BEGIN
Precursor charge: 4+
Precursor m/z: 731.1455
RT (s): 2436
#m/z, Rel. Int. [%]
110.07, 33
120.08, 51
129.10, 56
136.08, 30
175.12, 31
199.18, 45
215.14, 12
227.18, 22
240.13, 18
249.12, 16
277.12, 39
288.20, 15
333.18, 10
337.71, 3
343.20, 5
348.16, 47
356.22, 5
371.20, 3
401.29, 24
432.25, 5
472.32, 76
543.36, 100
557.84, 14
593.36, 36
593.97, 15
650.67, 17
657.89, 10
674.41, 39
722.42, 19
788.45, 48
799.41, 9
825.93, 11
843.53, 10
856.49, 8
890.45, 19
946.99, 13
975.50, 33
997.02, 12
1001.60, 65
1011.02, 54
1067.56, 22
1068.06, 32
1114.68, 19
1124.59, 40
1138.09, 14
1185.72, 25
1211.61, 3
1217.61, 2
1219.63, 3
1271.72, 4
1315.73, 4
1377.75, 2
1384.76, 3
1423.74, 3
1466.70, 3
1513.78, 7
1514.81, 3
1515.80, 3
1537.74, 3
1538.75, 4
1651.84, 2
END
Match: LLEKPKDADNLFEHELGALNMAALLR
Probability: 99%
Alternatives: nothing close
Modified residues: none; Explained intensity: 64%; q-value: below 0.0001; From protein: Zinc finger CCCH domain-containing protein 13 (ZC3H13, Q5T200); Residues: 1552-1577
Fragment annotation:
110.07,H immonium
120.08,F immonium
175.12,y1
199.18,a2
227.18,b2
249.12,internal-FE-CO
277.12,internal-FE
288.20,y2
337.71,y6 2+
356.22,b3
371.20,internal-ELGA
401.29,y3
472.32,y4
543.36,y5
593.97,b15 3+
650.67,b17 3+
674.41,y6
788.45,y7
825.93,b14 2+
890.45,b15 2+
946.99,b16 2+
975.50,b17 2+
1011.02,b18 2+
1067.56,b19 2+
1068.06,b19 2+ 13C
1124.59,b10
1219.63,y22 2+
1271.72,y12
1384.76,b12
1513.78,b13

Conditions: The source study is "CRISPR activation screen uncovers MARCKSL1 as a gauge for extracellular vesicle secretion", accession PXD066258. The sample originates from Homo sapiens. TurboID streptavidin pull-down gel bands; reduction, alkylation, in-gel trypsin digestion. Digestion protease: trypsin. Fragmentation method: HCD.